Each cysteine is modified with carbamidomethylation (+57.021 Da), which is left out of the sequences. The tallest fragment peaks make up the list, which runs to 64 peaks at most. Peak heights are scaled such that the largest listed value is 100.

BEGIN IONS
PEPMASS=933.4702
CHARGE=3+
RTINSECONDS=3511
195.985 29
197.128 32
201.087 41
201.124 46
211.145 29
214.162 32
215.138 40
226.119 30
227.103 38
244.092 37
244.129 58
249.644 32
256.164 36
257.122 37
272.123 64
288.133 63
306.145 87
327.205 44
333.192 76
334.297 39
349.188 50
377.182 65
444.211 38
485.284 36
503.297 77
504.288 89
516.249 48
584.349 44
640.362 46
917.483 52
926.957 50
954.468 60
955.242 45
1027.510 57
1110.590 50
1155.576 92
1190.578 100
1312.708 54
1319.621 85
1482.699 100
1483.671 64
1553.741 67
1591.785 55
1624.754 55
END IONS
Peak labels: 333.192 y2 +WK, 503.297 y4 +GL, 640.362 y5 +H, 1027.510 y8 +CNL, 1190.578 y9 +Y, 1319.621 y10 +E, 1482.699 y11 +Y, 1553.741 y12 +A, 1624.754 y13 +A, 306.145 b3 +ASF, 377.182 b4 +A, 288.133 b3-18, 1591.785 b16-17, 349.188 a4, 244.092 internal AGD
ID: ASFALTAGDKLVAAYEYCNLHGLWK
Assignment confidence: fairly high
PTMs: only the fixed ones
Elemental formula: C129H192N32O36S
Theoretical neutral mass: 2797.3898 Da
Matched intensity: 43%
Source protein: Putative superoxide reductase (HMP0721_1220, E6MGT7)
Location: 98-122
Species: Pseudoramibacter alactolyticus

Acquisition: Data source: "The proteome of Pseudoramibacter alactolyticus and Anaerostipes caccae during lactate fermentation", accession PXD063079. Species listed for the study: Anaerostipes caccae and Pseudoramibacter alactolyticus. The peptides come from proteins digested with trypsin. Fragmentation: HCD; instrument: Q Exactive.